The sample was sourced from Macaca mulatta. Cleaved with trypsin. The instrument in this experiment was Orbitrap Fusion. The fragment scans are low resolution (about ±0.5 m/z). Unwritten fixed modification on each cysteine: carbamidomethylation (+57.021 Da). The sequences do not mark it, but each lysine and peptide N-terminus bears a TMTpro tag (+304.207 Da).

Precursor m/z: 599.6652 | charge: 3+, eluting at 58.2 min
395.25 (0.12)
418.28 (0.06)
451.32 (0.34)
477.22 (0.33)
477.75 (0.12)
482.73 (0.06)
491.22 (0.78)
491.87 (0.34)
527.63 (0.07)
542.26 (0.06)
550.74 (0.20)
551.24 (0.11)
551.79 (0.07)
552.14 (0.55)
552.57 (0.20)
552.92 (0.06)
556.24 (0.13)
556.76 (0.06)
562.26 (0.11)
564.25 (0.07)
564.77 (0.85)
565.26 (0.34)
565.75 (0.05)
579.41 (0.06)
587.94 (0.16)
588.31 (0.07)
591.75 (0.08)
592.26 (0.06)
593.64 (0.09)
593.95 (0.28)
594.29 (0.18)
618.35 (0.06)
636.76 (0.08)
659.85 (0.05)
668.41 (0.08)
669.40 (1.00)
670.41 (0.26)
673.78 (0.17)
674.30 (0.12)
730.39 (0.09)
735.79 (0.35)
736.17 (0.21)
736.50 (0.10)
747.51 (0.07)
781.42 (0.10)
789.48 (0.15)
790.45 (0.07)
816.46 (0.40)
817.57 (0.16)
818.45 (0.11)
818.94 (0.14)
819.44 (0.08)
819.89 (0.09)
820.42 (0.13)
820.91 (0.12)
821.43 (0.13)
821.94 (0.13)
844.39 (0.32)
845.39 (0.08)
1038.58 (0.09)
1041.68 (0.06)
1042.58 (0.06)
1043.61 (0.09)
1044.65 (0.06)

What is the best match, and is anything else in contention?
PCPANHFAFK
Estimated confidence: confident
Competing matches: none in contention

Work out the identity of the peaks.
- y1, 451.32
- y5^2, 477.22
- b6^2, 491.22
- b2, 562.26
- b7^2, 564.77
- precursor-H2O^3, 593.95
- y8^2, 618.35
- y3, 669.40
- y3 isotope, 670.41
- b9^2, 673.78
- b4, 730.39
- y4, 816.46
- y4 isotope, 817.57
- b5, 844.39
- b5 isotope, 845.39

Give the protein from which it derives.
FAM3 metabolism regulating signaling molecule D (FAM3D, A0A5F7ZB60), residues 64 to 73 (not unique: other genes encoding it, 1).

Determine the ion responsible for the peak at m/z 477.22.
That peak, m/z 477.22, is y5^2: the last 5 residues (HFAFK), charge 2+.

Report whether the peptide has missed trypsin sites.
No, none.

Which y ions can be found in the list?
y1, y3, y4, y5 and y8.